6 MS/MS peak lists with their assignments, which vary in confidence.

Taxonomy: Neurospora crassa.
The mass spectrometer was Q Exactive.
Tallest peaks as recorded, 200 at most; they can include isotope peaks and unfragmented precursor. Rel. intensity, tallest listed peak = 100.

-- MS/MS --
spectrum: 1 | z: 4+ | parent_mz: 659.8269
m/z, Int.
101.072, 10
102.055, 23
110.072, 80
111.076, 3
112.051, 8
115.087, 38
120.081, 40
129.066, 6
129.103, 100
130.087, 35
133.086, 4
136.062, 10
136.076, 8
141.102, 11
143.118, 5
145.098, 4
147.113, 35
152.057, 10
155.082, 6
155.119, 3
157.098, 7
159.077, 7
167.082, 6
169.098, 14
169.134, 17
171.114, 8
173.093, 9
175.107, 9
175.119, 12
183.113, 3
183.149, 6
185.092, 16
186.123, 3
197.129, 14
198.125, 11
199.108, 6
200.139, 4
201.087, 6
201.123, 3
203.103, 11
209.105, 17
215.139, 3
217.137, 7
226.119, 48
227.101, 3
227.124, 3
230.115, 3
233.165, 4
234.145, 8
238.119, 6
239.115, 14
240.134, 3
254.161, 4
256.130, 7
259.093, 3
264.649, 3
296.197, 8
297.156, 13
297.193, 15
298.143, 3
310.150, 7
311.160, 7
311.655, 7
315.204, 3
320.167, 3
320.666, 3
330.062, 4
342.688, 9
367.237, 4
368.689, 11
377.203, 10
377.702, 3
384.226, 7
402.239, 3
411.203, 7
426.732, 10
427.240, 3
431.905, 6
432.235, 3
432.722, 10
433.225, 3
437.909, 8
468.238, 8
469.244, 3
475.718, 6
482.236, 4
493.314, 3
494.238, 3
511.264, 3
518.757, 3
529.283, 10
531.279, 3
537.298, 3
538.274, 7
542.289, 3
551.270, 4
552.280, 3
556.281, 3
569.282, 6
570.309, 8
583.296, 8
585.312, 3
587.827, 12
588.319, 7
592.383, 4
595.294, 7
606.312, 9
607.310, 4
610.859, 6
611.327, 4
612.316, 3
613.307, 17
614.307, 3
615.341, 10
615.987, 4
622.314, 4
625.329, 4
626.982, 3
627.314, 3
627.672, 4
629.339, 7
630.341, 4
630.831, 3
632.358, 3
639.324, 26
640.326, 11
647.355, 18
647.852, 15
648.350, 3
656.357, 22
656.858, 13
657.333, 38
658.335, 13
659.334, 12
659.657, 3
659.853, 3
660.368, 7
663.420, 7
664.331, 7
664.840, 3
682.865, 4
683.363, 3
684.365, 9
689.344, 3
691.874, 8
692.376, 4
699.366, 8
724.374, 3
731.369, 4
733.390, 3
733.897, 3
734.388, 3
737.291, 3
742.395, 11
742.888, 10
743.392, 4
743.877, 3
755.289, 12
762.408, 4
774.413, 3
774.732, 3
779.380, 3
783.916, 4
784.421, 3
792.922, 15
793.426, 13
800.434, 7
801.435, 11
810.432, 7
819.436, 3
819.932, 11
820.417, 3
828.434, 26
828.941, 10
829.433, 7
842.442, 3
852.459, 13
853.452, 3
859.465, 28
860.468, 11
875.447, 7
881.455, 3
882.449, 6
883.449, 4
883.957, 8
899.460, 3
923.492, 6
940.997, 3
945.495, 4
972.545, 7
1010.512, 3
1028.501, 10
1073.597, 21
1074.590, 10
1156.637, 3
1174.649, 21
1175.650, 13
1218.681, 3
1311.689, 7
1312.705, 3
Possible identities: no confident match

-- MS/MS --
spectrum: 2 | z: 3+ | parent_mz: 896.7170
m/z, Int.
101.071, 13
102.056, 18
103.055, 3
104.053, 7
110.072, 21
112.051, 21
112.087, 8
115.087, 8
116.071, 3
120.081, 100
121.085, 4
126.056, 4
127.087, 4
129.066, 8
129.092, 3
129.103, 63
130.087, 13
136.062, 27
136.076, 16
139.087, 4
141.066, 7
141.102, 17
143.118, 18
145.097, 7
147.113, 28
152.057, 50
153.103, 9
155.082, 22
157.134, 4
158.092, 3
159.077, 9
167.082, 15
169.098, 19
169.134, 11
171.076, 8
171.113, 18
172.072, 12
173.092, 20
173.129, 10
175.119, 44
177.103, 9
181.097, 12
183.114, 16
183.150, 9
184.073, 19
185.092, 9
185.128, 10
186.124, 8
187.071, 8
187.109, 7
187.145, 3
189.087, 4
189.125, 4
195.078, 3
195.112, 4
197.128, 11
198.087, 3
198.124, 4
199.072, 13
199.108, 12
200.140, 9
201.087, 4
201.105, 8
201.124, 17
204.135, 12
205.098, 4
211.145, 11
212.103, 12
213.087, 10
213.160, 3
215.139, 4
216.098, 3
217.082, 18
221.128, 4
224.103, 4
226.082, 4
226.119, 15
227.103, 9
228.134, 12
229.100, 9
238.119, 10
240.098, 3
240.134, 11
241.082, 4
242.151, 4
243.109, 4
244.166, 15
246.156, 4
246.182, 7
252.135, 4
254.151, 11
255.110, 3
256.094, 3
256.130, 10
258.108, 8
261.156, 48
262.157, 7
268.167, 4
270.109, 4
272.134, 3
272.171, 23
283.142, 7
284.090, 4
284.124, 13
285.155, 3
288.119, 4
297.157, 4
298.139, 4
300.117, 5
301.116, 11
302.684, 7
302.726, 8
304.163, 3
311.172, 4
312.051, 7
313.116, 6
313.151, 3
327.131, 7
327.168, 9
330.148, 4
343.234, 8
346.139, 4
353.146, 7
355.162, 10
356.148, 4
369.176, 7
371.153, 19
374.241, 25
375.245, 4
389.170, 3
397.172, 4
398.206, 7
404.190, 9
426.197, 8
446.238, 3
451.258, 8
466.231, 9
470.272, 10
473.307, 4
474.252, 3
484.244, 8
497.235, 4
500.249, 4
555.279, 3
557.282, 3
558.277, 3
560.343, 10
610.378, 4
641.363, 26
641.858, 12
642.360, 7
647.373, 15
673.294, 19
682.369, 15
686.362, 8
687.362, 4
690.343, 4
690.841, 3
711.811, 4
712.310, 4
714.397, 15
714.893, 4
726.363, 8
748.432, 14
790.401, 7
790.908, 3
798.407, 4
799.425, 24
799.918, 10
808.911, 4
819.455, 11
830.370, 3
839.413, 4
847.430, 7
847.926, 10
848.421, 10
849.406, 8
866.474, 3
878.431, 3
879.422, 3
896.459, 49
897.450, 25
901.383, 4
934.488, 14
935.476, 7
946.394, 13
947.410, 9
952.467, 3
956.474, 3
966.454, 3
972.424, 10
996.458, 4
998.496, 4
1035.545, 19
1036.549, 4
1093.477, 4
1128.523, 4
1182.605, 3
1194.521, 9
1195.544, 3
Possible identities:
1) ATESIAGES(+79.97)VANS(+79.97)EFTDATSSVIGGK [unlikely, 35%]
2) ATES(+79.97)IAGES(+79.97)VANSEFTDATSSVIGGK [unlikely, 25%]
3) ATES(+79.97)IAGESVANS(+79.97)EFTDATSSVIGGK [unlikely, 20%]
4) something else [unlikely, 20%]
The site of the modification is ambiguous.
Peak labels for the first candidate:
102.056: imm E
120.081: imm F
121.085: imm F iso1
129.103: y1-H2O
130.087: y1-NH3
145.097: a2
147.113: y1
155.082: b2-H2O
173.092: b2
186.124: y2-H2O
187.109: y2-NH3
204.135: y2
228.134: internal-IGG
240.098: internal-AGE-H2O
242.151: internal-IAG
258.108: internal-AGE
261.156: y3
262.157: y3 iso1
270.109: internal-TDA-H2O
284.124: b3-H2O
285.155: internal-VAN
288.119: internal-TDA
371.153: b4-H2O
374.241: y4
375.245: y4 iso1
389.170: b4
473.307: y5
484.244: b5-H2O
555.279: b6-H2O
560.343: y6
647.373: y7
819.455: y9
934.488: y10
935.476: y10 iso1
1035.545: y11
1036.549: y11 iso1
1182.605: y12

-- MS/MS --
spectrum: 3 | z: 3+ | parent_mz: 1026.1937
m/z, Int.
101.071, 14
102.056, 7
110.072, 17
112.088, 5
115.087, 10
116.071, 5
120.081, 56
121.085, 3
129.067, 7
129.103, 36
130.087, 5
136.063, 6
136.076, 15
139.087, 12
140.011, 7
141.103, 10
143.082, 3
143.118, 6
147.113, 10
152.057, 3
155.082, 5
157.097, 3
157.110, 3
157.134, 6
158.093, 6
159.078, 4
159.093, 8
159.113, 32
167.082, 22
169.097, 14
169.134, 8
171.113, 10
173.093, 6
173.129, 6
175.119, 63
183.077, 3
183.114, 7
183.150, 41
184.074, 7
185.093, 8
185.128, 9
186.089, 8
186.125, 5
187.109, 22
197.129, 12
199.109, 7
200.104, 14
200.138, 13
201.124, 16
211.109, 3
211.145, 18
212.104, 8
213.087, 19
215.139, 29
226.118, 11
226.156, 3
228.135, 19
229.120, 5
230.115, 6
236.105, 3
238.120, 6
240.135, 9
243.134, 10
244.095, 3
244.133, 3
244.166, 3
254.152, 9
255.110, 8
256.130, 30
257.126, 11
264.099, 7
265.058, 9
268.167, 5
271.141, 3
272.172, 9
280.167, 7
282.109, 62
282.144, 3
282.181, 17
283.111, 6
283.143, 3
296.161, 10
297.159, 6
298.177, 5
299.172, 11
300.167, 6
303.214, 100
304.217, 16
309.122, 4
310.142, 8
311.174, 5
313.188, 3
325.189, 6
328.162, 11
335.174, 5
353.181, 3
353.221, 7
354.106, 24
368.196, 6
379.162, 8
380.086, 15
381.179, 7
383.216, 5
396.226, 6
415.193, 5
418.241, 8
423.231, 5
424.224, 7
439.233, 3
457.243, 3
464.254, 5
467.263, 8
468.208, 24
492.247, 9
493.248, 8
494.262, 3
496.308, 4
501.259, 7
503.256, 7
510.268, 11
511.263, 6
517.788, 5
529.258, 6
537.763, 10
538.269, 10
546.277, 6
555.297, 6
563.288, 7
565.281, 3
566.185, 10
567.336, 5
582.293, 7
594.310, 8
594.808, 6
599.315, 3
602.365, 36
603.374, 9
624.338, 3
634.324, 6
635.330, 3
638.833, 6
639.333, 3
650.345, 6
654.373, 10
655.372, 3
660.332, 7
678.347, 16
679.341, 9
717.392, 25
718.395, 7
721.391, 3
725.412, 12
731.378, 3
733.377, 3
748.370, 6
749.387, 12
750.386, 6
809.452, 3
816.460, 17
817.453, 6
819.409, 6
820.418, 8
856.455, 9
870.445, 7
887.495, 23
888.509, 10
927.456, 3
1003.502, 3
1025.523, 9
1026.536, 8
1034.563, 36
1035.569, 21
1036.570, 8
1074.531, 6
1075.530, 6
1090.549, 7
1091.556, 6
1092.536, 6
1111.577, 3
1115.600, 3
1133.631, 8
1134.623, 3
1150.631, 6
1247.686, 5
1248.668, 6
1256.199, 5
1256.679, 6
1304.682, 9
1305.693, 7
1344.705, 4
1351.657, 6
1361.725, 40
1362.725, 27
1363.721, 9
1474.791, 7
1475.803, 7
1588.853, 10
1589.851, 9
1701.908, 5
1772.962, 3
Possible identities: unidentified

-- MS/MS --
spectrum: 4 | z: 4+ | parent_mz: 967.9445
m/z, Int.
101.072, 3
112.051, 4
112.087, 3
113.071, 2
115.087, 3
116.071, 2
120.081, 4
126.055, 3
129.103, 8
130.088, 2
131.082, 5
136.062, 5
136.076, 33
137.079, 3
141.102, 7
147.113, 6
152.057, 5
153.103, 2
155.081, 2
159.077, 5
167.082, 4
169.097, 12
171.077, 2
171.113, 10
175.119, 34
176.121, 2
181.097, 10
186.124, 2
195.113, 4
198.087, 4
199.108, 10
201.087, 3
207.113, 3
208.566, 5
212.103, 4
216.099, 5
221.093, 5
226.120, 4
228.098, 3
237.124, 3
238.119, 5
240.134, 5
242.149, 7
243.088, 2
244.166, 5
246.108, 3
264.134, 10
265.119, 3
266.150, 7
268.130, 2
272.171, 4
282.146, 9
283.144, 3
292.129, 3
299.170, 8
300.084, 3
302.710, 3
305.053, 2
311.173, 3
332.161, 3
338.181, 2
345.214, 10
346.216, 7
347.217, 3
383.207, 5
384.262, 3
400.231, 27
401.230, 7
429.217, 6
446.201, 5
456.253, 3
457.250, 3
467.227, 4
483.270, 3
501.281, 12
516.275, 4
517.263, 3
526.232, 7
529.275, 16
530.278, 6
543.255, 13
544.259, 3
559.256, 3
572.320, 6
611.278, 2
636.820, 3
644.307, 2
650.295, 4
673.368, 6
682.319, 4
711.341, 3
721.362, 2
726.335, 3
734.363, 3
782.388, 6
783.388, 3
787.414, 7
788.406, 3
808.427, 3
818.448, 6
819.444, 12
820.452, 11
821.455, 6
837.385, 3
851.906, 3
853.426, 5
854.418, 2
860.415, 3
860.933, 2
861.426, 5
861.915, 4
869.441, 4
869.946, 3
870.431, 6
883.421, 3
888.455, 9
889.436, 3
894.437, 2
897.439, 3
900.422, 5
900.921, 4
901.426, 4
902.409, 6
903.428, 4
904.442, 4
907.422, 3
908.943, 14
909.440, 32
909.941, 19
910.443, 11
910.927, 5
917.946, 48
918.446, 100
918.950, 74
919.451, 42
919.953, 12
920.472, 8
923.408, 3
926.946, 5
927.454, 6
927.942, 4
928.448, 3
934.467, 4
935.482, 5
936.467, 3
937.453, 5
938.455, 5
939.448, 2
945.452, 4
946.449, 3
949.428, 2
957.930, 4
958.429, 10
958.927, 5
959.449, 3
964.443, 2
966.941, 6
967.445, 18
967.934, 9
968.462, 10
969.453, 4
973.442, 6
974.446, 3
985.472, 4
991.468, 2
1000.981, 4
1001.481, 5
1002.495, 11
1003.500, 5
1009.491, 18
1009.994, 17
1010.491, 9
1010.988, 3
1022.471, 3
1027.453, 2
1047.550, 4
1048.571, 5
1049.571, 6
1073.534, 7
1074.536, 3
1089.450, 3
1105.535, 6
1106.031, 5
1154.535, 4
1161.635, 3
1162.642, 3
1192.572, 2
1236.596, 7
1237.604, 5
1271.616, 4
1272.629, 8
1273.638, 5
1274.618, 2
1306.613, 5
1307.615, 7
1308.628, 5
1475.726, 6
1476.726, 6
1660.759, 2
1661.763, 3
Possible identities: unassigned

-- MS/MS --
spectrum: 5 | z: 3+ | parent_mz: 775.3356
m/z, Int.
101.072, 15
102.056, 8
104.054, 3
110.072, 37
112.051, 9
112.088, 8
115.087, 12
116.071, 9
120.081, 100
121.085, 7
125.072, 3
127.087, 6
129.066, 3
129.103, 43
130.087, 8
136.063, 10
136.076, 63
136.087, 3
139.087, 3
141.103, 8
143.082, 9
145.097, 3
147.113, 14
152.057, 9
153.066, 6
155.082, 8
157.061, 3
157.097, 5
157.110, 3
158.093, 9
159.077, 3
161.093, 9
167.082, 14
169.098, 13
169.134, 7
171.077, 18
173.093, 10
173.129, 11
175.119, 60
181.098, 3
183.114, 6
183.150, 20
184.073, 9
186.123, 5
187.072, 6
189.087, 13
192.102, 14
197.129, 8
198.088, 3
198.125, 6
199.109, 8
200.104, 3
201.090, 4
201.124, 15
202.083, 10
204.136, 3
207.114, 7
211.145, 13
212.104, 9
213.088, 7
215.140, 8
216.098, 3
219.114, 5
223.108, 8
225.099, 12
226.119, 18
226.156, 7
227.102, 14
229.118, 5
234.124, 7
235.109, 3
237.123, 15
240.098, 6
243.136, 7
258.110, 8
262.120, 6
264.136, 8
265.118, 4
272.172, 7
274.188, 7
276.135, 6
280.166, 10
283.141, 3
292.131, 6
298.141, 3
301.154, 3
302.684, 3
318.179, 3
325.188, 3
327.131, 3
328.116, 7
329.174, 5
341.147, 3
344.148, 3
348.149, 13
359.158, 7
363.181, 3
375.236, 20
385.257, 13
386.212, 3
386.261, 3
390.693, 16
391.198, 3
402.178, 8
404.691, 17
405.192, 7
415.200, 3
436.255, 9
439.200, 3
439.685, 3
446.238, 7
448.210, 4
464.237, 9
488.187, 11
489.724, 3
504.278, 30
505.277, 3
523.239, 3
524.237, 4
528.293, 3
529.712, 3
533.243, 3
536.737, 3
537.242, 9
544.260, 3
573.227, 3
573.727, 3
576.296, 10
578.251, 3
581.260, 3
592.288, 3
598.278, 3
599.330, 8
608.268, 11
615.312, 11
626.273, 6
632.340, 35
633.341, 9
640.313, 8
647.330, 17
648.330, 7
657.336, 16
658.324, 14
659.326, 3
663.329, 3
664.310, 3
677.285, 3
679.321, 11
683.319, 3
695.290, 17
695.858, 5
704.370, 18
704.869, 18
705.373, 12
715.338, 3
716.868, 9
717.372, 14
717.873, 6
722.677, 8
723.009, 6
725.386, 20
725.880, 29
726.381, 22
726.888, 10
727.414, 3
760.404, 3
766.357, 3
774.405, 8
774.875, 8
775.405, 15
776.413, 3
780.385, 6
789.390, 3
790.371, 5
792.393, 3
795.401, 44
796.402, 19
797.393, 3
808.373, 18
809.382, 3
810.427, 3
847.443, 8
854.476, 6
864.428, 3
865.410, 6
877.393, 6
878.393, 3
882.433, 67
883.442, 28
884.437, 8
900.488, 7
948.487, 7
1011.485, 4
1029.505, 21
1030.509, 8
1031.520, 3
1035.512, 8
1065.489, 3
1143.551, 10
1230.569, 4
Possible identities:
1) YTHS(+79.97)HSISTSNFSYQETVR [possible, 55%]
2) YTHSHS(+79.97)ISTSNFSYQETVR [unlikely, 35%]
3) YT(+79.97)HSHSISTSNFSYQETVR [unlikely, 5%]
The site of the modification is ambiguous.
Peak labels for the first candidate:
101.072: imm Q
102.056: imm E
110.072: imm H
112.088: imm R-NH3
120.081: imm F
121.085: imm F iso1
136.076: imm Y
157.110: y1-H2O
158.093: y1-NH3
161.093: internal-ST-CO
171.077: internal-ST-H2O
173.129: internal-SI-CO
175.119: y1
183.114: internal-SI-H2O
184.073: internal-SN-H2O
189.087: internal-ST
201.124: internal-SI
202.083: internal-SN
207.114: internal-FS-CO
225.099: internal-HS
234.124: internal-NF-CO
235.109: internal-FS
237.123: a2
240.098: internal-QE-H2O
258.110: internal-QE
262.120: internal-NF
264.136: internal-YQ-CO
265.118: b2
274.188: y2
292.131: internal-YQ
341.147: internal-QET-H2O
348.149: b6-H3PO4^2+
359.158: internal-QET
375.236: y3
402.178: b3
404.691: b7-H3PO4^2+
405.192: b7-H3PO4^2+ iso1
448.210: b8-H3PO4^2+
488.187: b8-H2O^2+
504.278: y4
505.277: y4 iso1
615.312: y5-NH3
632.340: y5
633.341: y5 iso1
695.290: b6-H3PO4
795.401: y6
796.402: y6 iso1
797.393: y6 iso2
808.373: b7-H3PO4
809.382: b7-H3PO4 iso1
864.428: y7-H2O
865.410: y7-NH3
882.433: y7
883.442: y7 iso1
884.437: y7 iso2
1011.485: y8-H2O
1029.505: y8
1030.509: y8 iso1
1031.520: y8 iso2
1143.551: y9
1230.569: y10

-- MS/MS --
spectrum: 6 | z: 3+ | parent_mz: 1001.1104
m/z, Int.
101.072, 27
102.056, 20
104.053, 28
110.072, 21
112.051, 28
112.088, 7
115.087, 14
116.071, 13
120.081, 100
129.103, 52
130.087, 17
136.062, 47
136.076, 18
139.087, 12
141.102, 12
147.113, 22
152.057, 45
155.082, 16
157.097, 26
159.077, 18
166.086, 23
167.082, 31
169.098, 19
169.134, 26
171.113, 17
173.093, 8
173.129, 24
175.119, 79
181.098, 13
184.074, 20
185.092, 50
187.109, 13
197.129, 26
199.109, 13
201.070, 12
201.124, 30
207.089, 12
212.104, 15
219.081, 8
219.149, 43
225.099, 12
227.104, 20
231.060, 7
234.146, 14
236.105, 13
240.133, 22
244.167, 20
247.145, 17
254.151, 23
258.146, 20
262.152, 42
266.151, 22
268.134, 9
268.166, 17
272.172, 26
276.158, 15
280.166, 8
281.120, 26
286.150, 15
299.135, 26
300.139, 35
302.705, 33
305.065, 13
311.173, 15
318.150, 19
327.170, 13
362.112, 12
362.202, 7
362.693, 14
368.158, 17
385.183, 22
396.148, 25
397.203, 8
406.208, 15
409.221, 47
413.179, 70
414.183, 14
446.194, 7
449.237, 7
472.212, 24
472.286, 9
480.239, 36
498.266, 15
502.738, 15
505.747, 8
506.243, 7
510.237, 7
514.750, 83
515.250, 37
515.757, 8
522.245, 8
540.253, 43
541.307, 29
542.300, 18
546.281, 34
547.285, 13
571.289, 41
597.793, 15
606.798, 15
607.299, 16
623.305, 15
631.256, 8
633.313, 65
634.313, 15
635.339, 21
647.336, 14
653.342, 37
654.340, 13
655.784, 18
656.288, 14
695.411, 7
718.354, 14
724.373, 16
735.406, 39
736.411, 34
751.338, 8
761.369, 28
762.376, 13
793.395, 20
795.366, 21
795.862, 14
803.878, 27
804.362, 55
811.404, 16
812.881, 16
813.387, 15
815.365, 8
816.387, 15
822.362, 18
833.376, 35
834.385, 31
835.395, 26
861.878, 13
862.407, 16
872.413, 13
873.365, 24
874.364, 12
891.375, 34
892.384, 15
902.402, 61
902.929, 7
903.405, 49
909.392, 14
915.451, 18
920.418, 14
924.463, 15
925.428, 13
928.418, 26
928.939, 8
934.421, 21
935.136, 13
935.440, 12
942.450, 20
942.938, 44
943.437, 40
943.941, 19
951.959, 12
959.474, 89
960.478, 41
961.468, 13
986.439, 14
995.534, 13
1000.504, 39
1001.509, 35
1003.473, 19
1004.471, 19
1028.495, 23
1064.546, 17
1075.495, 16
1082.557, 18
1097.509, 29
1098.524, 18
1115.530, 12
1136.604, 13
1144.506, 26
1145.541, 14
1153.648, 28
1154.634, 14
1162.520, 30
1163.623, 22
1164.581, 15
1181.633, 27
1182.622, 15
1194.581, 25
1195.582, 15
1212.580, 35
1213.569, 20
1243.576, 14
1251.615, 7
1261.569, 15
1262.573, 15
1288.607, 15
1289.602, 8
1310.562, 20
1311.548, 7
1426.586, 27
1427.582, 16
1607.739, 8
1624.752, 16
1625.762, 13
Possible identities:
1) ERGNT(+79.97)LASIASVPSNNPSS(+79.97)PTQSHFSR [probable, 95%]
Share of listed intensity explained: 48%
Bonds covered: 12 of 26
Peak labels:
101.072: imm Q
102.056: a1
110.072: imm H
112.088: imm R-NH3
120.081: imm F
157.097: internal-PS-CO
159.077: internal-AS
167.082: internal-PS-H2O
169.098: internal-SV-H2O
169.134: internal-VP-CO
171.113: internal-PT-CO
173.129: internal-SI-CO
175.119: y1
181.098: internal-PT-H2O
185.092: internal-PS
187.109: internal-SV
197.129: internal-VP
199.109: internal-PT
201.124: internal-SI
207.089: internal-SH-H2O
212.104: internal-NP
225.099: internal-SH
240.133: internal-ASV-H2O
258.146: internal-ASV
262.152: y2
286.150: b2
299.135: internal-PSN
327.170: b6-H3PO4^2+
362.693: b7-H3PO4^2+
406.208: b8-H3PO4^2+
409.221: y3
413.179: internal-PSNN
414.183: internal-PSNN iso1
446.194: b8-H2O^2+
480.239: y8^2+
498.266: b10-H3PO4^2+
502.738: b9-H2O^2+
510.237: internal-PSNNP
514.750: y9-H3PO4^2+
515.250: y9-H3PO4^2+ iso1
515.757: y9-H3PO4^2+ iso2
540.253: b5-H3PO4
546.281: y4
547.285: y4 iso1
606.798: y11-H3PO4^2+
607.299: y11-H3PO4^2+ iso1
633.313: y5
634.313: y5 iso1
653.342: b6-H3PO4
654.340: b6-H3PO4 iso1
655.784: y11^2+
656.288: y11^2+ iso1
724.373: b7-H3PO4
761.369: y6
762.376: y6 iso1
811.404: b8-H3PO4
812.881: y15-H3PO4^2+
813.387: y15-H3PO4^2+ iso1
822.362: b7
861.878: y15^2+
891.375: b8-H2O
892.384: b8-H2O iso1
902.402: y16-H2O^2+
909.392: b8
942.450: y8-NH3
959.474: y8
960.478: y8 iso1
961.468: y8 iso2
995.534: b10-H3PO4
1004.471: b9-H2O
1028.495: y9-H3PO4
1075.495: b10-H2O
1082.557: b11-H3PO4
1115.530: y10-H3PO4
1162.520: b11-H2O
1181.633: b12-H3PO4
1182.622: b12-H3PO4 iso1
1212.580: y11-H3PO4
1213.569: y11-H3PO4 iso1
1310.562: y11
1311.548: y11 iso1
1624.752: y15-H3PO4
1625.762: y15-H3PO4 iso1